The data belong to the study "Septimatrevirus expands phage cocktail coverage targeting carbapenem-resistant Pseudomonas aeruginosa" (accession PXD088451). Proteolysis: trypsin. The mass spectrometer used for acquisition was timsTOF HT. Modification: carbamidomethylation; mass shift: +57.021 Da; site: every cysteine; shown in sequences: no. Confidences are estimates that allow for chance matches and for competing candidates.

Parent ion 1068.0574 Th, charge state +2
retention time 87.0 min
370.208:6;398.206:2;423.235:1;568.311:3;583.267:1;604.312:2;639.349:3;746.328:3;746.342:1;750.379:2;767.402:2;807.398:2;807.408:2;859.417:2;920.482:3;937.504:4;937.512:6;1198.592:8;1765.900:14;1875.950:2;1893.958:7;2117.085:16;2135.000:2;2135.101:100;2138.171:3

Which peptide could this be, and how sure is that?
QLQPTAQGIPLEIYCFTR (confidence 0.99)

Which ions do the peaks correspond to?
- 370.208: b3
- 398.206: int QPTA
- 423.235: y3
- 568.311: b5
- 583.267: y4
- 639.349: b6
- 746.328: y5
- 750.379: b7-NH3
- 767.402: b7
- 807.398: b8-NH3
- 859.417: y6
- 920.482: b9-NH3
- 937.512: b9
- 1198.592: y9
- 1765.900: y15
- 1875.950: y16-H2O
- 1893.958: y16
- 2135.101: precursor

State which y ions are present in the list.
y3, y4, y5, y6, y9, y15 and y16.

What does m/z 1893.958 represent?
m/z 1893.958, ion y16, the last 16 residues (QPTAQGIPLEIYCFTR), charge 1+.

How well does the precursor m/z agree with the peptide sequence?
The theoretical value, m/z 1068.0513, yields a relative error of +5.7 ppm.